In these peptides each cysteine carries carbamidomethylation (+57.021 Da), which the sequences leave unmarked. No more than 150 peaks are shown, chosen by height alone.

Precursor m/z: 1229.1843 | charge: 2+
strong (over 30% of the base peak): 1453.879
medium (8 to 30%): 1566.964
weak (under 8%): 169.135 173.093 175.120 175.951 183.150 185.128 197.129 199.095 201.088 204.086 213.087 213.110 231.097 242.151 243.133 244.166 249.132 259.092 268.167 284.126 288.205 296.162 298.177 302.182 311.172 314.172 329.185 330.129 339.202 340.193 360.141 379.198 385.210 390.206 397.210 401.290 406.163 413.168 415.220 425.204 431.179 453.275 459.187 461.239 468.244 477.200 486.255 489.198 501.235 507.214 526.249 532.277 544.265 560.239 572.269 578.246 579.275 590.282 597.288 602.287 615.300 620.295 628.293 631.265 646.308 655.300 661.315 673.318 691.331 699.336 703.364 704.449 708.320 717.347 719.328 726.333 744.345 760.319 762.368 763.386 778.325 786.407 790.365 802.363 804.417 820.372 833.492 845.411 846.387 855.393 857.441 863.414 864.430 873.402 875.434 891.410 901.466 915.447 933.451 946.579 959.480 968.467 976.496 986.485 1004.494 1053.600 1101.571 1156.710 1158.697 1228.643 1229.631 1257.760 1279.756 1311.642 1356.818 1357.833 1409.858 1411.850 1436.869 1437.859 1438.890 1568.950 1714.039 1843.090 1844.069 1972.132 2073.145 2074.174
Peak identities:
- 175.12: y1
- 288.21: y2
- 401.29: y3
- 704.45: y6
- 833.49: y7
- 946.58: y8
- 1156.71: y10
- 1257.76: y11
- 1356.82: y12
- 1453.88: y13
- 1566.96: y14
- 1714.04: y15
- 1843.09: y16
- 1972.13: y17
- 2073.15: y18
- 201.09: b2
- 314.17: b3
- 385.21: b4
- 486.26: b5
- 615.30: b6
- 744.35: b7
- 891.41: b8
- 1004.49: b9
- 1436.87: y13-NH3
- 296.16: b3-H2O
- 468.24: b5-H2O
- 597.29: b6-H2O
- 726.33: b7-H2O
- 873.40: b8-H2O
- 986.49: b9-H2O
- 173.09: a2
- 863.41: a8
- 976.50: a9
- 169.14: internal PV-CO
- 185.13: internal LA
- 197.13: internal PV
- 213.09: internal TE-H2O
- 231.10: internal TE
- 243.13: internal EL
- 259.09: internal EE
- 298.18: internal PVT
- 360.14: internal TEE
- 390.21: internal EFI
- 406.16: internal EEF
- 415.22: internal ELAT
- 431.18: internal ATEE
- 453.28: internal PILE
- 1357.83: y12 13C
Peptide call: AELATEEFIPVTPILEGFVILR (90%)
Modifications: none | Monoisotopic mass: 2456.3567 Da | Error: -1.1 ppm | Share of listed intensity explained: 80% | Bonds covered: 17 of 21 | Source protein: 26S proteasome non-ATPase regulatory subunit 2 (psmd2, Q6PHK7) | Protein positions: 869-890 | Precursor neutral mass: 2456.354 Da

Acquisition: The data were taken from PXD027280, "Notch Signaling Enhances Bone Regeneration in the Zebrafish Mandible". Material from Danio rerio was analysed. The sample: material: regenerating mandible tissue. Digestion protease: trypsin. Instrument | Q Exactive HF. Where isotope peaks gave a fragment's charge, it was converted to its singly charged m/z.